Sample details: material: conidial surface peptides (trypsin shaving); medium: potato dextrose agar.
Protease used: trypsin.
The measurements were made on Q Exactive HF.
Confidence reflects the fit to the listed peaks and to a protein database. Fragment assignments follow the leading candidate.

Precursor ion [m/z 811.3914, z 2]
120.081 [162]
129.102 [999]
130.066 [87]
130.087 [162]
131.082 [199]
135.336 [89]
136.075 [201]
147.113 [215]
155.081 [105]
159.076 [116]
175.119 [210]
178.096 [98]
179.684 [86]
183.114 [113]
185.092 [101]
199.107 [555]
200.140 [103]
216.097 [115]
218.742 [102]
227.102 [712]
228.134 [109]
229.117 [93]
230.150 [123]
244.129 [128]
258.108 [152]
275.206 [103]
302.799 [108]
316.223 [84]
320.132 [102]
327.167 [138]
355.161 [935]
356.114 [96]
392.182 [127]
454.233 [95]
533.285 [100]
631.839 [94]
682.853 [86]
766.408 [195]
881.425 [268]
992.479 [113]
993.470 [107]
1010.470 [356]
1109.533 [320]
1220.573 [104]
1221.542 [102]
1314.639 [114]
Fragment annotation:
- y1 +K, 147.113
- y2 +K, 275.206
- y6, 766.408
- y7 +D, 881.425
- y8 +E, 1010.470
- y9 +V, 1109.533
- b2 +SA, 159.076
- y1-H2O, 129.102
- y1-NH3, 130.087
- y8-H2O, 992.479
- y8-NH3, 993.470
- y10-NH3, 1220.573
- a2, 131.082
- a3, 228.134
- internal-PEQ, 355.161
- imm(F), 120.081
Best hit: SAPEQVEDEFNTKK
Conf.: secure
Other contenders: none close
Mods: none; Chemical formula: C69H108N18O27; Error: +3.2 ppm; Bonds covered: 7 of 13; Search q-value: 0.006; Residues whose order the peaks leave open: S1-A2, P3-Q5, E9-T12